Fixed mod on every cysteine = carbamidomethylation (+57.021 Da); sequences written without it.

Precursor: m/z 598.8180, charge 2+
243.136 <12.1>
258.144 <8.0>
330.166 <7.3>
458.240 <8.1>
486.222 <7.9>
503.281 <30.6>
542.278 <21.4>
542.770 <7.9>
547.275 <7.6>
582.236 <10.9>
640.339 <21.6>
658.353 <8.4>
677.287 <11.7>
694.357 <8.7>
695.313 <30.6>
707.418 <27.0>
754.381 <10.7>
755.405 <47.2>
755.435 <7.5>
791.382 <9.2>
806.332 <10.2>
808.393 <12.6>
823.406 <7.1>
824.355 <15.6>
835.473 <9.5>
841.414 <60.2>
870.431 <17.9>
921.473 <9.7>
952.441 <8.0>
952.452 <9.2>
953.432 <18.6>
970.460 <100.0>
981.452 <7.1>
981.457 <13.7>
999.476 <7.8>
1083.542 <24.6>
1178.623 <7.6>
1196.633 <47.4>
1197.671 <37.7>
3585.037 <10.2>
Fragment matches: [(243.136, "int(LE)"), (258.144, "y_2-H2O"), (330.166, "int(LES)"), (503.281, "y_4"), (542.278, "y_9(2+)"), (640.339, "y_5"), (694.357, "b_6"), (754.381, "y_6"), (808.393, "b_7"), (823.406, "y_7-H2O"), (841.414, "y_7"), (921.473, "b_8"), (952.452, "y_8-H2O"), (953.432, "y_8-NH3"), (970.460, "y_8"), (1083.542, "y_9")]
Peptide call: LLESNHNLEK 99%
Theoretical neutral mass: 1195.6197 Da
Precursor mass error: +1.5 ppm
Intensity explained: 49%
Precursor neutral mass: 1195.621 Da
Residues whose order the peaks leave open: E9-K10

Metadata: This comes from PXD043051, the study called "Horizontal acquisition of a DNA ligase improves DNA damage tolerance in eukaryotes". Organism of origin: Adineta vaga. The sample: material: whole animal soluble protein extract. Protein digestion was performed with trypsin. The instrument was timsTOF Pro.